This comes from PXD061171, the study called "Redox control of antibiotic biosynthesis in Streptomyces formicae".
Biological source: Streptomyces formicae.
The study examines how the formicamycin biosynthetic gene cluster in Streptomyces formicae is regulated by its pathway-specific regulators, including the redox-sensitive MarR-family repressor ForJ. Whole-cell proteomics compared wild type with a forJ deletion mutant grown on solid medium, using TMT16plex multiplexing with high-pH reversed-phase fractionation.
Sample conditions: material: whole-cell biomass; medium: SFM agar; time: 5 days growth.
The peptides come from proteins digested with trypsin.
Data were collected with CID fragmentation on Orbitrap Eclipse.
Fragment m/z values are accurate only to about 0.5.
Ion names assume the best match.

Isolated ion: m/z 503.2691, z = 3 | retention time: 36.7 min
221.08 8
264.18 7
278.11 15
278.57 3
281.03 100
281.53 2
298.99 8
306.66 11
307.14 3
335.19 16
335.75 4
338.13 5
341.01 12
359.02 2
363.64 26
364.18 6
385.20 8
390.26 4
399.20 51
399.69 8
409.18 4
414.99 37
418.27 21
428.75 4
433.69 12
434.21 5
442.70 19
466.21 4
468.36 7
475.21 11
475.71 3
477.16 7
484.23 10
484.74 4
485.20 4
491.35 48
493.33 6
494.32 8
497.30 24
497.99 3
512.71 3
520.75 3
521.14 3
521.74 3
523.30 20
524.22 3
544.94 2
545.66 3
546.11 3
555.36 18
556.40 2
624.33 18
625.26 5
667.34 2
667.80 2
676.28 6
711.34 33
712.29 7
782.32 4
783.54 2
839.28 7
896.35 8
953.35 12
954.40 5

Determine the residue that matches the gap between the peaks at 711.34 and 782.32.
For a gap of 70.98, the match is alanine (A), with residue mass 71.04.

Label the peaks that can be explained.
409.18 (y3); 466.21 (y4); 523.30 (y5); 624.33 (y6); 711.34 (y7); 782.32 (y8); 896.35 (y10); 953.35 (y11); 418.27 (b1); 555.36 (b2); 278.11 (b2^2); 306.66 (b3^2); 335.19 (b4^2); 363.64 (b5^2); 399.20 (b6^2); 442.70 (b7^2); 493.33 (b8^2); 521.74 (b9^2); 667.34 (b12^2); 433.69 (b7-H2O^2); 484.23 (b8-H2O^2); 497.30 (precursor-H2O^3); 524.22 (y5 iso1); 556.40 (b2 iso1); 625.26 (y6 iso1); 712.29 (y7 iso1); 954.40 (y11 iso1)

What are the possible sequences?
(+304.21)-LHGGGASTGGYAR
Conf.: 99%

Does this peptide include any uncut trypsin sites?
There are none.

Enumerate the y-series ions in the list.
y3, y4, y5, y6, y7, y8, y10 and y11.

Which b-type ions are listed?
b1, b2, b3, b4, b5, b6, b7, b8, b9 and b12.